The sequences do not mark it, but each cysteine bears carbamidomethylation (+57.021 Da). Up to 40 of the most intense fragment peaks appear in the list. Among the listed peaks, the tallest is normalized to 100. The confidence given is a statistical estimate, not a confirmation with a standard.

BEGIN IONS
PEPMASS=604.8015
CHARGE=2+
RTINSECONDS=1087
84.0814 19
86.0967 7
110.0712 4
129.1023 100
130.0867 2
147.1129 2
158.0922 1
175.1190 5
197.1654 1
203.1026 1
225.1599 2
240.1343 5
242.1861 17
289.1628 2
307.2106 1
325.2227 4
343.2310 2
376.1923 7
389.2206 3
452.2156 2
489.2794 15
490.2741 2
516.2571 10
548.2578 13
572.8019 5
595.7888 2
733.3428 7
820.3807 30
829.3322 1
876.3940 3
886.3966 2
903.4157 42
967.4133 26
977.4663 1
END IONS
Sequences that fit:
- LKM[Oxidation]SEDLSGGR (0.99)
Theoretical neutral mass: 1207.5867 Da | Intensity explained: 64% | Bond coverage: 9 of 10 | Taxon: Dreissena polymorpha | Observed mass: 1207.588 Da
Assigned peaks: y1 at 175.12, y3 at 289.16, y4 at 376.19, y5 at 489.28, y7 at 733.34, y8 at 820.38, y9 at 967.41, y10(2+) at 548.26, b2 at 242.19, b3 at 389.22, b9 at 977.47, y1-17 at 158.09, y10-64(2+) at 516.26, b2-17 at 225.16, b3-64 at 325.22, b8-17 at 903.42, b8-17(2+) at 452.22, parent-64(2+) at 572.80, parent-18(2+) at 595.79, immonium K-17 at 84.08, immonium L/I at 86.10

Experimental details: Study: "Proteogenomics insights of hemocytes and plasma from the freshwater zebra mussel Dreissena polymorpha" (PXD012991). The sample material stems from Dreissena polymorpha. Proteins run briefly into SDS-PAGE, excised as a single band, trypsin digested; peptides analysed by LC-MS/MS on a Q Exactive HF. Digest: trypsin.